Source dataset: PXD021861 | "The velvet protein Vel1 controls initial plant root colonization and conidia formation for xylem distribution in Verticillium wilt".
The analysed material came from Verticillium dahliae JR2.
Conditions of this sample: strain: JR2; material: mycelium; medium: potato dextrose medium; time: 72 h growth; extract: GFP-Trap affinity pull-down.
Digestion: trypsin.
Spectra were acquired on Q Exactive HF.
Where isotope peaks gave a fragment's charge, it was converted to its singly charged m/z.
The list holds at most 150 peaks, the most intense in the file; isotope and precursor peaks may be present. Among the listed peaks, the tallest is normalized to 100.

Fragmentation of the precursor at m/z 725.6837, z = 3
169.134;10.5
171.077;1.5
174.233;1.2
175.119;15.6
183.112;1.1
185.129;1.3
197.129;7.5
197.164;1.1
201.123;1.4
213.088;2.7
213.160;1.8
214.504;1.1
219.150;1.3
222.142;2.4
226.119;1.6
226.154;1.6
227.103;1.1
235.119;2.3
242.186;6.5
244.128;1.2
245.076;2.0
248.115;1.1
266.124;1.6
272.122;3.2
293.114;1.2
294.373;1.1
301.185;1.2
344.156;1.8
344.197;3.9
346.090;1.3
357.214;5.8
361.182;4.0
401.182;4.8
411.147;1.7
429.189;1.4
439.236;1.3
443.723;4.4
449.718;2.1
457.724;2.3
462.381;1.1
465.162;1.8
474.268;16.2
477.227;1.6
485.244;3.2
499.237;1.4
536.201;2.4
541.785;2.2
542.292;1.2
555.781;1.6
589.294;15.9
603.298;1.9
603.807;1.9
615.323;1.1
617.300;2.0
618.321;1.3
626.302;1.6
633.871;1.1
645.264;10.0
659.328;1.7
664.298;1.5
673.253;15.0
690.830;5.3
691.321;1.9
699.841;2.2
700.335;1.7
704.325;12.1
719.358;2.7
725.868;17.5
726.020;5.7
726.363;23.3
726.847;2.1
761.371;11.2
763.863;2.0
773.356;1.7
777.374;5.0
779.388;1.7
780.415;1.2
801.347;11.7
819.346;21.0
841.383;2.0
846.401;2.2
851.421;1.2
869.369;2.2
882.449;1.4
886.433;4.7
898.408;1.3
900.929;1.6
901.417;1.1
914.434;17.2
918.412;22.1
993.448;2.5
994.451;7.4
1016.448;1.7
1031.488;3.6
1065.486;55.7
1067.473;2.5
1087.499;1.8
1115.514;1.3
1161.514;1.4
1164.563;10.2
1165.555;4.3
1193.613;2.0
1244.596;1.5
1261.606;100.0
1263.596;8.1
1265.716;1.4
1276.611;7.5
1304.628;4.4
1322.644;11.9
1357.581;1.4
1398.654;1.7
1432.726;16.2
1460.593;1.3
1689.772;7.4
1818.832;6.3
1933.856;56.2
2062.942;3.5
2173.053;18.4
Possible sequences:
1. LKDEYGAHPVFVDDDLADR (confidence 0.99)
Modified residues: none | Formula: C96H143N25O33 | Calculated mass: 2174.0280 Da | Error: +0.6 ppm | Matched intensity: 63% | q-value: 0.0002 | From protein: Trehalose-6-phosphate synthase (BJF96_g4977, A0A366NMT1) | Observed mass: 2174.029 Da
Peak identities: 169.134 is int(PV-CO), 175.119 is y1, 185.129 is int(LA), 197.129 is int(PV), 235.119 is b4-NH3^2, 242.186 is b2, 244.128 is int(KD), 245.076 is int(DE), 266.124 is int(GAH), 293.114 is int(EY), 344.156 is y3-NH3, 344.197 is int(PVF), 346.090 is int(DDD), 357.214 is b3, 361.182 is y3, 429.189 is int(YGAH), 457.724 is b8^2, 465.162 is int(DEYG), 474.268 is y4, 555.781 is b10^2, 589.294 is y5, 690.830 is y12-H2O^2, 691.321 is y12-NH3^2, 699.841 is y12^2, 704.325 is y6, 763.863 is y14^2, 777.374 is b7, 801.347 is y7-H2O, 819.346 is y7, 900.929 is y16-H2O^2, 901.417 is y16-NH3^2, 914.434 is b8, 918.412 is y8, 994.451 is b9-NH3, 1031.488 is y18^2, 1065.486 is y9, 1164.563 is y10, 1244.596 is y11-NH3, 1261.606 is y11, 1398.654 is y12, 1689.772 is y15, 1818.832 is y16, 1933.856 is y17